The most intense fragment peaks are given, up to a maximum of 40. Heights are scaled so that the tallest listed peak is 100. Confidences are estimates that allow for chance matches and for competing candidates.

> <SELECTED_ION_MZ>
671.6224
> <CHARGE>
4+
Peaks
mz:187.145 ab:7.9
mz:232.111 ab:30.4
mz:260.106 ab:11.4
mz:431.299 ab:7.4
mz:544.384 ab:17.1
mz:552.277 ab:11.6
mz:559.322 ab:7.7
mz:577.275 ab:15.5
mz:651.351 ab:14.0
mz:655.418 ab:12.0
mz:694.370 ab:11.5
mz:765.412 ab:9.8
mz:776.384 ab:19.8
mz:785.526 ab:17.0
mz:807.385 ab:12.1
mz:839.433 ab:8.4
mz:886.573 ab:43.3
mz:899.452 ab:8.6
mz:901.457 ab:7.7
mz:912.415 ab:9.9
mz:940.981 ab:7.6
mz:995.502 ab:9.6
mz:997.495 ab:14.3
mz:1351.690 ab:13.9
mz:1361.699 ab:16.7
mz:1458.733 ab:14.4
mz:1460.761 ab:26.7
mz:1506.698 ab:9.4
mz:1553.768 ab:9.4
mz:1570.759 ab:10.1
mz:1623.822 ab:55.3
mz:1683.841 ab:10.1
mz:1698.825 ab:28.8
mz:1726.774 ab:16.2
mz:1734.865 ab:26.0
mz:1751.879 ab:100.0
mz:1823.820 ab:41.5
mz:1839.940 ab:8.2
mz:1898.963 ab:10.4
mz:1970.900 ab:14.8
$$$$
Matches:
1. SEVHVVSTPTKDAAEFVTIQLK(cam)VK	35%
Fragment assignments: 431.299 [y3], 544.384 [y4], 785.526 [y6], 886.573 [y7], 552.277 [b5], 651.351 [b6], 839.433 [b8], 1351.690 [b13], 776.384 [b15²⁺], 1698.825 [b16], 899.452 [b17²⁺], 1898.963 [b18], 655.418 [y5-NH3], 940.981 [b18-H2O²⁺]

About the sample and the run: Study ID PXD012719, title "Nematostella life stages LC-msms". The origin of the sample is Nematostella vectensis. The protein sample was treated with trypsin for digestion. Acquisition was done on Q Exactive. Peaks come from MaxQuant's processed lists, in which most multiply charged fragments are given as 1+.